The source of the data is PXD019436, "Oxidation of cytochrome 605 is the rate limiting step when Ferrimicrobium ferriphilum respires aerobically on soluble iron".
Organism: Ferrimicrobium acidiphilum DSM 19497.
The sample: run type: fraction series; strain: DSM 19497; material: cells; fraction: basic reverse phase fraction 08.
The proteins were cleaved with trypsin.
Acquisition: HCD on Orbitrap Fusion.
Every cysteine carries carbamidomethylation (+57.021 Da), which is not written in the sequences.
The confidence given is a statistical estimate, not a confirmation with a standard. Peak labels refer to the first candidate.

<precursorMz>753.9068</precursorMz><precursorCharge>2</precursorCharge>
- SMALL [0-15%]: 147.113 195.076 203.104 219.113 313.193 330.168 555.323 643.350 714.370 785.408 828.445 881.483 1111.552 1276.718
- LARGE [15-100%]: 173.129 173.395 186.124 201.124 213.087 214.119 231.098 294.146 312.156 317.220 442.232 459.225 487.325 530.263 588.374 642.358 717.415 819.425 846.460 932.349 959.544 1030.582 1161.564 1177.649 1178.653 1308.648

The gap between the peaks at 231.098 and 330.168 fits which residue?
The observed gap, 99.070, agrees with the residue mass of valine (V), 99.068.

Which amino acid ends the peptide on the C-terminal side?
K, that is, lysine.

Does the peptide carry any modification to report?
No, nothing to report.

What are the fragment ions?
y1 147.11, y3 317.22, y5 487.33, y6 588.37, y7 717.42, y8 846.46, y9 959.54, y10 1030.58, y11 1177.65, y12 1276.72, b2 231.10, b3 330.17, y8-H2O 828.45, b2-H2O 213.09, b3-H2O 312.16, b4-H2O 459.23, b5-H2O 530.26, b6-H2O 643.35, a2 203.10, TV-CO internal 173.13, TV internal 201.12, FA internal 219.11, y11 13C 1178.65

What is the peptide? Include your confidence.
ETVFALEETGIAVK
Conf.: 0.99

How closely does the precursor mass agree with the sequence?
Taking 753.9061 as the calculated m/z, the error equals +0.9 ppm.

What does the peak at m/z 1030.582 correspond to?
The ion at m/z 1030.582 is y10, corresponding to the last 10 residues (ALEETGIAVK), charge 1+.

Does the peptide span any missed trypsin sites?
Zero missed sites.